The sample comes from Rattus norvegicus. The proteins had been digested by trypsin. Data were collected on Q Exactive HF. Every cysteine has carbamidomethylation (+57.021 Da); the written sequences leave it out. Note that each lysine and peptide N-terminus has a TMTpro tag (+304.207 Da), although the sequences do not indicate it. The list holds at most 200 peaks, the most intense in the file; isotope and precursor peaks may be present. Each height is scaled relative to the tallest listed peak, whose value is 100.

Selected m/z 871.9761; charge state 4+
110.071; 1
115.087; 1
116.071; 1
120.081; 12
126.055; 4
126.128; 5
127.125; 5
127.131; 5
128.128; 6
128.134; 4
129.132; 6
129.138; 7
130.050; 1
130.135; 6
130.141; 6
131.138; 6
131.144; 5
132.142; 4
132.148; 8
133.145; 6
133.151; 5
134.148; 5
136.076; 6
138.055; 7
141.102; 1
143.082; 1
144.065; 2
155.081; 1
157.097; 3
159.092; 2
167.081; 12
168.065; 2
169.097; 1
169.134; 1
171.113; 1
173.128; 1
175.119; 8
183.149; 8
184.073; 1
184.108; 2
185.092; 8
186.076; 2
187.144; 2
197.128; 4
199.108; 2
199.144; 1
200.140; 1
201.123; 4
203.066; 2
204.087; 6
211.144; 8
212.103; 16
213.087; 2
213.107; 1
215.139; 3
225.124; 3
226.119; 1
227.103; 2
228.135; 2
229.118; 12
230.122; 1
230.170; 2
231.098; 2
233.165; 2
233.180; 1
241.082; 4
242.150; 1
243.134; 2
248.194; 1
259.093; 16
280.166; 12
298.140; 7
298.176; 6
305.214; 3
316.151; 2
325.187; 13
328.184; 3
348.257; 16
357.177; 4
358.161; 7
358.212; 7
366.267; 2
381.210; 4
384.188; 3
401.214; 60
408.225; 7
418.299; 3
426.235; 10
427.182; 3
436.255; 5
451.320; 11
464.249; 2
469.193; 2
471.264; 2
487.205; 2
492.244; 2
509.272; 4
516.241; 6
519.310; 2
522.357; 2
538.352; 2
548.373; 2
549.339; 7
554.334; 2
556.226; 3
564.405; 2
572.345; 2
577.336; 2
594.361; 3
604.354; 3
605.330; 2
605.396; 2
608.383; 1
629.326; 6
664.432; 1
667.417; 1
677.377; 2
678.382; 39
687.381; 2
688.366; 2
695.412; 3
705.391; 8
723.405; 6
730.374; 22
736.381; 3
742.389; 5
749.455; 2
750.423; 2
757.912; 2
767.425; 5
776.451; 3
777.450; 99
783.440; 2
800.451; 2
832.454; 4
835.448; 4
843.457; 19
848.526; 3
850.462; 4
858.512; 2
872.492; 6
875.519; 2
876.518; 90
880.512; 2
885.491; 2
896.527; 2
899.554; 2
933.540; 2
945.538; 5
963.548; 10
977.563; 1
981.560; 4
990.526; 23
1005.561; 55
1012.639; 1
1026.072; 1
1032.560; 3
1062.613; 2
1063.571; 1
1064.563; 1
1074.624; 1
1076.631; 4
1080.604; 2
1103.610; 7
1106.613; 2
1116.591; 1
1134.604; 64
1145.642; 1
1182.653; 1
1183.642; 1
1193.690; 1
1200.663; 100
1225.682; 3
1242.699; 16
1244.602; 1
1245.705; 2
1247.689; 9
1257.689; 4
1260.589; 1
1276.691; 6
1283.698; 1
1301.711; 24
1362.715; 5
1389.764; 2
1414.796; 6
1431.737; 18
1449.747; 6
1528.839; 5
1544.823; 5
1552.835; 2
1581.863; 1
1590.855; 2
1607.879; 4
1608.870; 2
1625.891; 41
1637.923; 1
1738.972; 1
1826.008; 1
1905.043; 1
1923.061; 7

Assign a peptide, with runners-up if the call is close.
1. MIEVVEEIDSIPSLPNLTPLFITIDPER [99%]

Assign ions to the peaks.
m/z 175.12: y1 +R
m/z 401.21: y3 +PE
m/z 516.24: y4 +D
m/z 629.33: y5 +I
m/z 730.37: y6 +T
m/z 843.46: y7 +I
m/z 990.53: y8 +F
m/z 1103.61: y9 +L
m/z 1200.66: y10 +P
m/z 1301.71: y11 +T
m/z 1414.80: y12 +L
m/z 1528.84: y13 +N
m/z 1625.89: y14 +P
m/z 1738.97: y15 +L
m/z 1826.01: y16 +S
m/z 1923.06: y17 +P
m/z 436.26: b1 +M
m/z 549.34: b2 +I
m/z 678.38: b3 +E
m/z 777.45: b4 +V
m/z 876.52: b5 +V
m/z 1005.56: b6 +E
m/z 1134.60: b7 +E
m/z 1247.69: b8 +I
m/z 1362.72: b9 +D
m/z 1449.75: b10 +S
m/z 384.19: y3-NH3
m/z 357.18: y6-NH3(2+)
m/z 1182.65: y10-H2O
m/z 1183.64: y10-NH3
m/z 1283.70: y11-H2O
m/z 1607.88: y14-H2O
m/z 1905.04: y17-H2O
m/z 858.51: b5-H2O
m/z 1116.59: b7-H2O
m/z 1431.74: b10-H2O
m/z 1544.82: b11-H2O
m/z 749.46: a4
m/z 848.53: a5
m/z 977.56: a6
m/z 1106.61: a7
m/z 157.10: internal-PS-CO
m/z 167.08: internal-PS-H2O
m/z 171.11: internal-TP-CO
m/z 173.13: internal-SI-CO
m/z 183.15: internal-IP-CO
m/z 184.11: internal-PN-CO
m/z 185.09: internal-PS
m/z 187.14: internal-LT-CO
m/z 197.13: internal-LT-H2O
m/z 199.11: internal-TP
m/z 199.14: internal-VV
m/z 200.14: internal-NL-CO
m/z 201.12: internal-SI
m/z 203.07: internal-DS
m/z 211.14: internal-IP
m/z 212.10: internal-PN
m/z 213.09: internal-DP
m/z 215.14: internal-LT
m/z 225.12: internal-IE-H2O
m/z 227.10: internal-PE
m/z 228.14: internal-NL
m/z 229.12: internal-EV
m/z 231.10: internal-EE-CO
m/z 241.08: internal-EE-H2O
m/z 243.13: internal-IE
m/z 259.09: internal-EE
m/z 280.17: internal-SIP-H2O
m/z 298.14: internal-IDS-H2O
m/z 298.18: internal-SIP
m/z 316.15: internal-IDS
m/z 325.19: internal-LPN
m/z 328.18: internal-EVV
m/z 358.16: internal-VEE
m/z 358.21: internal-PLF
m/z 426.24: internal-PNLT
m/z 487.21: internal-EEID
m/z 509.27: internal-PSLPN
m/z 572.35: internal-PLFIT
m/z 120.08: imm(F)
m/z 305.21: tag ion
m/z 126.13: reporter
m/z 127.13: reporter
m/z 127.13: reporter
m/z 128.13: reporter
m/z 128.13: reporter
m/z 129.13: reporter
m/z 129.14: reporter
m/z 130.14: reporter
m/z 130.14: reporter
m/z 131.14: reporter
m/z 131.14: reporter
m/z 132.14: reporter
m/z 132.15: reporter
m/z 133.15: reporter
m/z 133.15: reporter
m/z 134.15: reporter
m/z 213.11: internal-PN M+1
m/z 230.12: internal-EV M+1
m/z 1608.87: y14-H2O M+1